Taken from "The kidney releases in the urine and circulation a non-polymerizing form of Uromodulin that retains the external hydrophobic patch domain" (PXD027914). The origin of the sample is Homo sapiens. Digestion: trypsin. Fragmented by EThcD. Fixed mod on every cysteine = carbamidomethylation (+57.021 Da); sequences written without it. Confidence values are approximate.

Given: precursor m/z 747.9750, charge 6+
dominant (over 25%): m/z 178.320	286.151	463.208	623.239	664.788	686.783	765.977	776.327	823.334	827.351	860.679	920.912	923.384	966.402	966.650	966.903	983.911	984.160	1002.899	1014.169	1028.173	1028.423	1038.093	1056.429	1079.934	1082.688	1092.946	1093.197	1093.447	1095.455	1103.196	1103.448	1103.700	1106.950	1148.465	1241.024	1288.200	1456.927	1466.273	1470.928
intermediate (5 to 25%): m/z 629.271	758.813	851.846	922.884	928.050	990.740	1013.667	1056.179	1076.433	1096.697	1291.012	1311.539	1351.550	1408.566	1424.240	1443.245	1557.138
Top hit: RCECGPGGHVTCQEGAACGPHEECRLEDGVQACHATGCGR (90%)
PTMs: only the fixed ones
Elemental formula: C172H272N64O64S7
Precursor mass error: +0.5 ppm
Intensity explained: 32%
From protein: IgGFc-binding protein (FCGBP, Q9Y6R7)
Protein's organism: Homo sapiens
Observed mass: 4481.806 Da
Order not fixed by the main ion series: R1-E3, G5-H9, V10-C12, G19-P20, E22-E27, G29-R40
Fragment assignments:
463.21: c3
623.24: c4
629.27: z12++
686.78: z13++
758.81: c13++
765.98: c21+++
823.33: c14++
827.35: z22+++
851.85: c15++
922.88: c17++
923.38: c17++ 13C
928.05: z25+++
1002.90: c18++
1028.42: c9
1038.09: y28+++
1076.43: c28+++
1079.93: c20++
1148.47: c21++